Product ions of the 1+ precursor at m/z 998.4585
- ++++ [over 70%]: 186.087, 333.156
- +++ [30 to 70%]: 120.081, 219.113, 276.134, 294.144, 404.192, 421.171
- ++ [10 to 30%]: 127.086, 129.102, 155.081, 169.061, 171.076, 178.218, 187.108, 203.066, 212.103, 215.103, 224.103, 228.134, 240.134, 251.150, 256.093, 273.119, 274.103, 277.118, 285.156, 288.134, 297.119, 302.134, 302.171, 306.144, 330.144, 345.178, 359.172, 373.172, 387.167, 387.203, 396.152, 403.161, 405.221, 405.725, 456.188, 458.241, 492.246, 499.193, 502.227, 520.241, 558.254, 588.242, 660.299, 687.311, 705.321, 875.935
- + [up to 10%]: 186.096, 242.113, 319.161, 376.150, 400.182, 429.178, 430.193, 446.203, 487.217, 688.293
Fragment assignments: {"immonium F": 120.081, "b2": 186.087, "int. ASD-H2O": 256.093, "int. ASD": 274.103, "y2-H2O": 276.134, "int. FAS-H2O": 288.134, "y2": 294.144, "int. SDV": 302.134, "int. FAS": 306.144, "b3": 333.156, "int. ASDV": 373.172, "b4-NH3": 387.167, "b4": 404.192, "int. FASD": 421.171, "int. SDVQ": 430.193, "b6-H2O": 588.242, "b7-H2O": 687.311, "b7-NH3": 688.293, "b7": 705.321}
Ranking:
- GQFASDVQF	99%
Modified residues: none
Elemental formula: C45H63N11O15
Precursor error: +0.7 ppm
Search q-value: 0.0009
Source protein: Ras association domain-containing protein 7 (RASSF7, Q02833)
Precursor neutral mass: 997.451 Da
Order taken from the database: G1-Q2, S5-V7, Q8-F9

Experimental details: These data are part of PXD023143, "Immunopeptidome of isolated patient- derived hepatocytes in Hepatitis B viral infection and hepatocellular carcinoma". Organism: Homo sapiens. Conditions of this sample: extract: HLA-I bound peptides (immunoprecipitation). The peptides were not produced by a protease digestion step. The instrument in this experiment was Orbitrap Fusion Lumos; ions were fragmented by HCD.